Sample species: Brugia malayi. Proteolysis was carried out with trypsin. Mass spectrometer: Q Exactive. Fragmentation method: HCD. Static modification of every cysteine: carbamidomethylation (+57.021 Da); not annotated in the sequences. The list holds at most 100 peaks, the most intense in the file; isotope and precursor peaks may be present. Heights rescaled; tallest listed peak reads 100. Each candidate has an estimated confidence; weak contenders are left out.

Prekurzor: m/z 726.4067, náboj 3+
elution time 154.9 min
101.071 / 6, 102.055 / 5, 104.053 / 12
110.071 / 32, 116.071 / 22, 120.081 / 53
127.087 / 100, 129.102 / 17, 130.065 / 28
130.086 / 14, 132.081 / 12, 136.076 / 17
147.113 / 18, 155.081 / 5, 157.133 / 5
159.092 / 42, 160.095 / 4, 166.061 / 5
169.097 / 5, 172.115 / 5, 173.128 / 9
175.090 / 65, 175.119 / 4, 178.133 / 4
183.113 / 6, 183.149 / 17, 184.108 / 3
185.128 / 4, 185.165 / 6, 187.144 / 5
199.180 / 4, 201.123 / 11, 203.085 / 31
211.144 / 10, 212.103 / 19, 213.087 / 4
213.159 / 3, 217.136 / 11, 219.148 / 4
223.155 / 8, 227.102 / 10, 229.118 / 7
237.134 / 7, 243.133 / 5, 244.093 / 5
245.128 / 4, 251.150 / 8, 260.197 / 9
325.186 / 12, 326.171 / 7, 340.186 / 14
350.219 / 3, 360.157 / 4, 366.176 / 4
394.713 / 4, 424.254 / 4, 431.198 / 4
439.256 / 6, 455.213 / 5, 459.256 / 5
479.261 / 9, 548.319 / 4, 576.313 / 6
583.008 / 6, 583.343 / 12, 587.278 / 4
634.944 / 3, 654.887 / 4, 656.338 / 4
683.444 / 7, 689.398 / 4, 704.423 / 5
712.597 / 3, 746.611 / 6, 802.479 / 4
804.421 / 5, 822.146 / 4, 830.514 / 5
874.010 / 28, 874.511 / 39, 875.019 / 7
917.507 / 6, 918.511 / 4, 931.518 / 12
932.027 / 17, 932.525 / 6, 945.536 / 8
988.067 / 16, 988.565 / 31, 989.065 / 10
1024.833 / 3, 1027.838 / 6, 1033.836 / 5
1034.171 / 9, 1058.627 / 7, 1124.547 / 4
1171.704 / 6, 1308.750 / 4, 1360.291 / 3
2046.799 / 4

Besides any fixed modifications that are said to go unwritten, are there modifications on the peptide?
No modifications to list.

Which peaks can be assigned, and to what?
147.113,y1
260.197,y2
683.444,y6
830.514,y7
945.536,y8
1058.627,y9
1171.704,y10
1308.750,y11
654.887,y11 2+
704.423,y12 2+
874.010,y15 2+
931.518,y16 2+
988.067,y17 2+
203.085,b2
431.198,b4
129.102,y1-H2O
130.086,y1-NH3
175.090,a2
325.186,PNI internal
326.171,LDP internal
340.186,PLE internal
350.219,VHL internal
360.157,MLD internal
366.176,EVH internal
424.254,PNIV internal
439.256,LDPL internal
455.213,DPLE internal
479.261,LEVH internal
576.313,PLEVH internal
689.398,PLEVHL internal
102.055,Imm-E
104.053,Imm-M
110.071,Imm-H
120.081,Imm-F
874.511,y15 2+ 13C
875.019,y15 2+ 13C2
932.027,y16 2+ 13C
932.525,y16 2+ 13C2
988.565,y17 2+ 13C
989.065,y17 2+ 13C2

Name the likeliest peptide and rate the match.
AMLDPLEVHLLDFPNIVIK, very high, 99%